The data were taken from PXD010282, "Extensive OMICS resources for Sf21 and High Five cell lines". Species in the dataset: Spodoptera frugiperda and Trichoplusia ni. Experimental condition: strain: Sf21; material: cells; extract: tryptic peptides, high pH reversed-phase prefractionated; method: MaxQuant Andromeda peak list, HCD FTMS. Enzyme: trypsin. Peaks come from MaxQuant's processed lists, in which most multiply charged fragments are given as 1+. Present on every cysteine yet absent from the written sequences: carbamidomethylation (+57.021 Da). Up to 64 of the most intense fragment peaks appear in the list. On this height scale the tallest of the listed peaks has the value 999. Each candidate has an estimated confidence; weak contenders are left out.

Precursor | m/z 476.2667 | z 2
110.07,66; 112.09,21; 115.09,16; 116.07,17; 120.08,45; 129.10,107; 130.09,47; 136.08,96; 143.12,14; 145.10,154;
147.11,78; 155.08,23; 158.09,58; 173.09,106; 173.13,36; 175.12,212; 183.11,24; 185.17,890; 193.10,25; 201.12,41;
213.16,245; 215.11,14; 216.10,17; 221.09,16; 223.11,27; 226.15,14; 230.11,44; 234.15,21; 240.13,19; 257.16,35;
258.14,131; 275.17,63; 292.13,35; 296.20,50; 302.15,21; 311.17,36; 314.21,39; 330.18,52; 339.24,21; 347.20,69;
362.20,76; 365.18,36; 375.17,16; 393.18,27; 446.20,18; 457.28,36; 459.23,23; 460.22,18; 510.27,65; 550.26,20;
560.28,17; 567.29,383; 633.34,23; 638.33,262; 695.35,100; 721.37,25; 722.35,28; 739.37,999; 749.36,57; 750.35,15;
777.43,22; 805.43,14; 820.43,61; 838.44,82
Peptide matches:
  LVTAGYATR (confident)
Formula: C42H70N12O13
Error: +0.3 ppm
Intensity explained: 77%
Bonds covered: 7 of 8
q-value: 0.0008
Observed mass: 950.519 Da
Stretches of unproven order: A7-T8
Fragment annotation:
739.37 y7
185.17 a2
567.29 y5
638.33 y6
213.16 b2
175.12 y1
145.10 internal TA-28
173.09 internal TA
136.08 immonium Y
838.44 y8
347.20 y3
510.27 y4
820.43 y8-18
158.09 y1-17
330.18 y3-17
296.20 b3-18
230.11 internal TAG
201.12 internal VT
314.21 b3
173.13 internal VT-28
292.13 internal AGY
722.35 y7-17
393.18 internal TAGY
721.37 y7-18
193.10 internal GY-28
183.11 internal VT-18
155.08 internal TA-18
112.09 immonium R-17
550.26 y5-17
221.09 internal GY